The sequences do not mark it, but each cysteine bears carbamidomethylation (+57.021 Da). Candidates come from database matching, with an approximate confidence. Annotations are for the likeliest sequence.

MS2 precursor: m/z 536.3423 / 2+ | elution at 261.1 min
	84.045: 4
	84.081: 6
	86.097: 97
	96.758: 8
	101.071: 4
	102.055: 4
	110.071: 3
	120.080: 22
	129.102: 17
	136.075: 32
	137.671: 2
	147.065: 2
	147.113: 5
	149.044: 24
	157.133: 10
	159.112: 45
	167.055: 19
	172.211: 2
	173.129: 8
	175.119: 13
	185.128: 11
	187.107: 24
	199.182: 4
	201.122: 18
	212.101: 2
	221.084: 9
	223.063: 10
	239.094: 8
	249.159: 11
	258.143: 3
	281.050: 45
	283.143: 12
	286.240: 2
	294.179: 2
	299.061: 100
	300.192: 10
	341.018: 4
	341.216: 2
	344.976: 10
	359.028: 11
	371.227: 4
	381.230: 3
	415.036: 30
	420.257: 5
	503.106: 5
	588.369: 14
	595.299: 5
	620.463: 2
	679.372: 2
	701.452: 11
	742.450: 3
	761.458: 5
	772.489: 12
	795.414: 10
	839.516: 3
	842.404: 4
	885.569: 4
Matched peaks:
147.113	y1
588.369	y6
701.452	y7
772.489	y8
885.569	y9
187.107	b2
300.192	b3
371.227	b4
129.102	y1-H2O
201.122	y2-NH3
159.112	a2
258.143	internal-LGS
84.081	K-NH3 immonium
86.097	L/I immonium
Top candidate: SVLALGSLLAK - 0.99
Chemical formula: C49H90N12O14
Error: +0.1 ppm
Bonds covered: 5 of 10
Neutral mass: 1070.670 Da

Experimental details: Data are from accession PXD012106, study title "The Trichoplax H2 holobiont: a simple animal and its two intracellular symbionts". Organism(s): Trichoplax sp. H2. Sample details: material: whole animals. Enzymatic digestion was performed using trypsin. Spectra from Q Exactive, fragmentation method HCD.